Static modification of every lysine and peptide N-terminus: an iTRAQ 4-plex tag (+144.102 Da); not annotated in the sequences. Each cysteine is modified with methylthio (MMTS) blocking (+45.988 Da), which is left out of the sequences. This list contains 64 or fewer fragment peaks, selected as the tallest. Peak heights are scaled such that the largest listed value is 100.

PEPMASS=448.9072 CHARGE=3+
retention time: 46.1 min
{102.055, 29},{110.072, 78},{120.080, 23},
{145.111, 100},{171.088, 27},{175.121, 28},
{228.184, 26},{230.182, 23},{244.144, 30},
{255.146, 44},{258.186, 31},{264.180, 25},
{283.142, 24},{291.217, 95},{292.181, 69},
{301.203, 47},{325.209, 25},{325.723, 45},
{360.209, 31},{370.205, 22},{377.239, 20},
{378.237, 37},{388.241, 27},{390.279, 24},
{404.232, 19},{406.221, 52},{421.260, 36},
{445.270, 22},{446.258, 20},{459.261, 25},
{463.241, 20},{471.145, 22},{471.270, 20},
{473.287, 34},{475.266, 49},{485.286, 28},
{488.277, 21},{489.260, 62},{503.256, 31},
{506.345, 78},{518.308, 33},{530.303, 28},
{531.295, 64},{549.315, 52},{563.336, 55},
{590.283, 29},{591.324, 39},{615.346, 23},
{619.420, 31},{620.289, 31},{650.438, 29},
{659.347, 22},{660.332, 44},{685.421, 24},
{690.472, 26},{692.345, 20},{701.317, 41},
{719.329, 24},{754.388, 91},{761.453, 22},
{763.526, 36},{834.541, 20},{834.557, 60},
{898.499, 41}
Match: IFSGHEAANVR - 90%
PTMs: only the fixed ones
Chemical formula: C56[13C]3H93N18[15N]O17
Bonds covered: 5 of 10
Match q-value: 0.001
Source protein: UDP-N-acetylmuramate--L-alanine ligase (murC, B5ELC2)
Location: 53-63
Measured neutral mass: 1343.700 Da
Order taken from the database: I1-G4, A8-V10
Ion assignments:
102.06	immonium E
110.07	immonium H
120.08	immonium F
175.12	y1
459.26	y4
530.30	y5
531.30	b4-H2O
549.32	b4
659.35	y6

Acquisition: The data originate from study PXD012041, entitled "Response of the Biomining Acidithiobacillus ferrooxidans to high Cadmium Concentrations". The sample was prepared from Acidithiobacillus ferrooxidans ATCC 53993. Cells washed, sonicated; proteins precipitated, reduced (TCEP), alkylated (MMTS), trypsin-digested, iTRAQ 4-plex labelled (114 control, 115 adapted 100 mM CdSO4, 116 75 mM CdSO4 shock), pooled; nanoLC C18 250 min gradient, TripleTOF 5600 IDA. Experimental condition: strain: ATCC 53993; material: cells; itraq mix: control (114), adapted to 100 mM CdSO4 (115), 60 min shock in 75 mM CdSO4 (116). Protein digestion was performed with trypsin. Acquisition was done on TripleTOF 5600.